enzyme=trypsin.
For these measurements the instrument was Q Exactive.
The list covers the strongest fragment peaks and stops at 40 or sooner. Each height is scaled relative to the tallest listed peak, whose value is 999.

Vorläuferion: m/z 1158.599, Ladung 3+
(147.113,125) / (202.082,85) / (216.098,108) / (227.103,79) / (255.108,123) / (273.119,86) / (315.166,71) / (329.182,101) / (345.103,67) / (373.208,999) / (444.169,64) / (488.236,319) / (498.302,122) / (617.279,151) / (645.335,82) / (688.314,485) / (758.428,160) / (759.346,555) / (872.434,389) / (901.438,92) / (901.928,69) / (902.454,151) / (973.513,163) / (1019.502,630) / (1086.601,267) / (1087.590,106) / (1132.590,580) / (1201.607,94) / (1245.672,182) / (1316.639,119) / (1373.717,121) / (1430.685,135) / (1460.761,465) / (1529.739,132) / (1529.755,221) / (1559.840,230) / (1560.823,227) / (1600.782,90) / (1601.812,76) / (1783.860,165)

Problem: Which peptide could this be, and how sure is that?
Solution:
  DRIIM(ox)LGSAIDDNVANSIVSQLLFLAAEDPEK [99%]

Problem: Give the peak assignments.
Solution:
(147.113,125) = y1 / (202.082,85) = int. NS / (216.098,108) = int. SQ / (227.103,79) = int. PE / (255.108,123) = b2-NH3 / (273.119,86) = int. ANS / (315.166,71) = int. NSI / (329.182,101) = int. SQL / (345.103,67) = int. DDN / (373.208,999) = y3 / (444.169,64) = int. DDNV / (488.236,319) = y4 / (498.302,122) = b4 / (617.279,151) = y5 / (645.335,82) = b5 / (688.314,485) = y6 / (758.428,160) = b6 / (759.346,555) = y7 / (872.434,389) = y8 / (901.438,92) = b17 2+ / (901.928,69) = ? / (902.454,151) = ? / (973.513,163) = b9 / (1019.502,630) = y9 / (1086.601,267) = b10 / (1087.590,106) = ? / (1132.590,580) = y10 / (1201.607,94) = b11 / (1245.672,182) = y11 / (1316.639,119) = b12 / (1373.717,121) = y12 / (1430.685,135) = b13 / (1460.761,465) = y13 / (1529.739,132) = ? / (1529.755,221) = b14 / (1559.840,230) = y14 / (1560.823,227) = ? / (1600.782,90) = b15 / (1601.812,76) = y30 2+ / (1783.860,165) = b17-H2O

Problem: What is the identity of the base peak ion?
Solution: The peak at m/z 373.208 comes from y3, that is, the last 3 residues (PEK), charge 1+.

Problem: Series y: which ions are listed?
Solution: y1, y3, y4, y5, y6, y7, y8, y9, y10, y11, y12, y13, y14 and y30.